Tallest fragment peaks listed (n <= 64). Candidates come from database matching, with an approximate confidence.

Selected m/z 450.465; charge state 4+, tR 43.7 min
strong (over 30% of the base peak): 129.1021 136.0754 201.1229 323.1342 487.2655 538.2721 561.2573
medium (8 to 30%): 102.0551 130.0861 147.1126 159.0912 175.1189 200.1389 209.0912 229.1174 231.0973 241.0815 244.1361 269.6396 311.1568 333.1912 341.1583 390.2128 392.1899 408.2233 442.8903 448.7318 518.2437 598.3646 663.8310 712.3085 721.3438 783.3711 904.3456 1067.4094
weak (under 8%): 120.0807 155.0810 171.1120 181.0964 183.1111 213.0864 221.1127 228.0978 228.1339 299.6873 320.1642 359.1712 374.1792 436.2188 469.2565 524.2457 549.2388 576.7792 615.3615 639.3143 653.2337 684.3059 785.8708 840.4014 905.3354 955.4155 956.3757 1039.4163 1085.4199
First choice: VEEDYRDNYKPGWK, 0.99
Calculated mass: 1797.8322 Da | Intensity explained: 51% | Bond coverage: 8 of 13 | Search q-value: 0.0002 | Protein: proline--tRNA ligase (AXG93_4448s1320, A0A176VDQ2) | Residues: 377-390 | Neutral mass: 1797.831 Da | Residues whose order the peaks leave open: V1-E2, Y5-Y9
Fragment assignments: 102.0551 -> immonium E, 129.1021 -> y1-H2O, 130.0861 -> y1-NH3, 136.0754 -> immonium Y, 147.1126 -> y1, 159.0912 -> immonium W, 201.1229 -> a2, 229.1174 -> b2, 244.1361 -> y4(2+), 333.1912 -> y2, 341.1583 -> internal PGW, 390.2128 -> y3, 442.8903 -> y10(3+), 469.2565 -> y4-H2O, 487.2655 -> y4, 524.2457 -> y12(3+), 549.2388 -> internal YRDN, 615.3615 -> y5, 663.8310 -> y10(2+), 721.3438 -> y11(2+), 785.8708 -> y12(2+)

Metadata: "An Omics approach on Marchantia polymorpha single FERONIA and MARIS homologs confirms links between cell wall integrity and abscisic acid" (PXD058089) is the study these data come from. Species: Marchantia polymorpha. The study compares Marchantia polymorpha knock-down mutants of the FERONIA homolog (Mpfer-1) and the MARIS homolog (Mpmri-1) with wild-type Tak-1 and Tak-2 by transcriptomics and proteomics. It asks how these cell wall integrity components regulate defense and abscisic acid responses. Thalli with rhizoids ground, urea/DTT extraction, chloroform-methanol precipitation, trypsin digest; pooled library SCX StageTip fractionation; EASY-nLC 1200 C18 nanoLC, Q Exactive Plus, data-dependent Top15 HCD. The sample: run type: fraction series; material: thallus with rhizoids; pooled conditions: Tak-1, Tak-2, Mpfer-1, Mpmri-1; extract: strong cation exchange fractionation; fraction: SCX fraction 8. The protease used was trypsin. Tandem mass spectra were obtained on Q Exactive Plus by means of HCD fragmentation.